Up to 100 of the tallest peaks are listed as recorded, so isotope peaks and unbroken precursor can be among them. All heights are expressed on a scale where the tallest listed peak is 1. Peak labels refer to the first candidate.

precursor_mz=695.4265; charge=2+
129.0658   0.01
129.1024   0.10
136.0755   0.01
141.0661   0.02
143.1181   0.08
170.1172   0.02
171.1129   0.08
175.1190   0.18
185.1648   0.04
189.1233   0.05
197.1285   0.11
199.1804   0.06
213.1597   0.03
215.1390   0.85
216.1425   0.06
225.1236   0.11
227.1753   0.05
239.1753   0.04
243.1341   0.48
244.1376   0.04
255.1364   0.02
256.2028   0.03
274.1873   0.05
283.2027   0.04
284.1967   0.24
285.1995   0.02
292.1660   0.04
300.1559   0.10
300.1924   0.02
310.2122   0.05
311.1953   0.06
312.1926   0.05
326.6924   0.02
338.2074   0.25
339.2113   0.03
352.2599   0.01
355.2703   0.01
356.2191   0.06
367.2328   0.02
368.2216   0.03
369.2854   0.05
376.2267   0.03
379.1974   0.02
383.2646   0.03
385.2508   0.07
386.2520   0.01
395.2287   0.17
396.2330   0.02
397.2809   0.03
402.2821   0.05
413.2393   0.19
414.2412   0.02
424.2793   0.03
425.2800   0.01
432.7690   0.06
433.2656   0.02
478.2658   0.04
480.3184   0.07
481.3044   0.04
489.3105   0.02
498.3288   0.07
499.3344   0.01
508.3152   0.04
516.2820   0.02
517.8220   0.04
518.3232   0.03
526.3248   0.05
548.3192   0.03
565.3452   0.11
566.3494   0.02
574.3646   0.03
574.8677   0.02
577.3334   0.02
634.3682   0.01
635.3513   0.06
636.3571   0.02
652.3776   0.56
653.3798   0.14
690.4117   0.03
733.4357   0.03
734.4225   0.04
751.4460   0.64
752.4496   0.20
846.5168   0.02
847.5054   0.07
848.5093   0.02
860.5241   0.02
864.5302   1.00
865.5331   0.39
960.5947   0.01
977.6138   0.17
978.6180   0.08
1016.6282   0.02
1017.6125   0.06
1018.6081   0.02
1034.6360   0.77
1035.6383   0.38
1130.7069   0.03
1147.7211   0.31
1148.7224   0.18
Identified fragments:
- 136.0755: immonium Y
- 143.1181: LG-CO internal
- 171.1129: LG internal
- 175.1190: y1
- 185.1648: LV-CO internal
- 199.1804: LL-CO internal
- 213.1597: LV internal
- 215.1390: a2
- 216.1425: a2 iso1
- 225.1236: b2-H2O
- 227.1753: LL internal
- 243.1341: b2
- 244.1376: b2 iso1
- 274.1873: y2
- 284.1967: LLG internal
- 285.1995: LLG internal iso1
- 292.1660: YK internal
- 300.1924: LVS internal
- 338.2074: b3-H2O
- 339.2113: b3-H2O iso1
- 356.2191: b3
- 376.2267: y6++
- 379.1974: SYK internal
- 383.2646: GILV internal
- 395.2287: b4-H2O
- 396.2330: b4-H2O iso1
- 397.2809: LLGI internal
- 402.2821: y3
- 413.2393: b4
- 414.2412: b4 iso1
- 432.7690: y7++
- 478.2658: VSYK internal
- 489.3105: y8++
- 498.3288: a5
- 499.3344: a5 iso1
- 508.3152: b5-H2O
- 517.8220: y9++
- 518.3232: y9++ iso1
- 526.3248: b5
- 548.3192: y4-NH3
- 565.3452: y4
- 566.3494: y4 iso1
- 574.3646: y10++
- 574.8677: y10++ iso1
- 634.3682: y5-H2O
- 635.3513: y5-NH3
- 636.3571: y5-NH3 iso1
- 652.3776: y5
- 653.3798: y5 iso1
- 733.4357: y6-H2O
- 734.4225: y6-NH3
- 751.4460: y6
- 752.4496: y6 iso1
- 846.5168: y7-H2O
- 847.5054: y7-NH3
- 848.5093: y7-NH3 iso1
- 864.5302: y7
- 865.5331: y7 iso1
- 960.5947: y8-NH3
- 977.6138: y8
- 978.6180: y8 iso1
- 1016.6282: y9-H2O
- 1017.6125: y9-NH3
- 1018.6081: y9-NH3 iso1
- 1034.6360: y9
- 1035.6383: y9 iso1
- 1147.7211: y10
- 1148.7224: y10 iso1
What it could be:
1) ELLGILVSYKVR [almost certain, 99%]
PTMs: none
Monoisotopic mass: 1388.8391 Da
Error: -0.5 ppm
Intensity explained: 89%
Observed mass: 1388.838 Da

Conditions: Recorded for this sample: run type: standard. The data were collected using HCD fragmentation. These are synthetic peptides, not a digest.